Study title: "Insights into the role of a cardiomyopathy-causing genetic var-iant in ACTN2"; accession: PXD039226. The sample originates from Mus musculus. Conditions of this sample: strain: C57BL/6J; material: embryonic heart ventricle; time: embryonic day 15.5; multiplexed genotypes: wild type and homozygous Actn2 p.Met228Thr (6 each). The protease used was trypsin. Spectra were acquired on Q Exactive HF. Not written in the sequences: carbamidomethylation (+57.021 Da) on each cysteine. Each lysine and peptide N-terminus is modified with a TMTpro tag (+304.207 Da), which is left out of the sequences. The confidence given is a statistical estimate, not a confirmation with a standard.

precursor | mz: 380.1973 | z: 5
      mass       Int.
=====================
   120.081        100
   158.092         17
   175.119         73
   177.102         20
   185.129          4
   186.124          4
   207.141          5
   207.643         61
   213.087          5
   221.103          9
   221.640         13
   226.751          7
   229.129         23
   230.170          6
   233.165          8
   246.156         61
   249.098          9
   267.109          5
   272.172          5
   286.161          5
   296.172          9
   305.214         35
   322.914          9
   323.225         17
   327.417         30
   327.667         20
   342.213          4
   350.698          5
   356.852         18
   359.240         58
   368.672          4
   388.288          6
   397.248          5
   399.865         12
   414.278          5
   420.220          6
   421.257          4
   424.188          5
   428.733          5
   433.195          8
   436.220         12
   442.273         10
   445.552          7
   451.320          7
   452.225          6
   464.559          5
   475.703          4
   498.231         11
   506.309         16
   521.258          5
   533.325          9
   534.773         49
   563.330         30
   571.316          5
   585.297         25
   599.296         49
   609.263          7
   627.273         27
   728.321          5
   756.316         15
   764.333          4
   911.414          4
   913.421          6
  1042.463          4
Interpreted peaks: 120.081 is imm(F), 175.119 is y1+, 246.156 is y2+, 359.240 is y3+, 599.296 is b7++, 534.773 is b6++, 305.214 is cleaved tag, 563.330 is y5+, 229.129 is y2-NH3+, 356.852 is b6+++, 158.092 is y1-NH3+, 506.309 is y4+, 221.640 is b1++, 399.865 is b7+++, 498.231 is internal ERPD, 442.273 is b1+, 249.098 is internal EH-H2O, 445.552 is b8+++, 420.220 is b4-NH3++, 267.109 is internal EH, 414.278 is a1+, 464.559 is b9+++, 350.698 is y6++, 571.316 is b2+, 213.087 is internal PD, 286.161 is b2++, 428.733 is b4++, 521.258 is y9++, 185.129 is internal IA, 342.213 is y3-NH3+
Plausible peptides:
  HEERPDEHGFIAR - 99%
PTMs: only the fixed ones; Monoisotopic mass: 1895.9563 Da; Error: -3.3 ppm; Explained intensity: 63%; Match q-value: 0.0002; Protein match: Heat shock protein beta-6 (Hspb6, Q5EBG6); Protein positions: 103-115; Observed mass: 1895.950 Da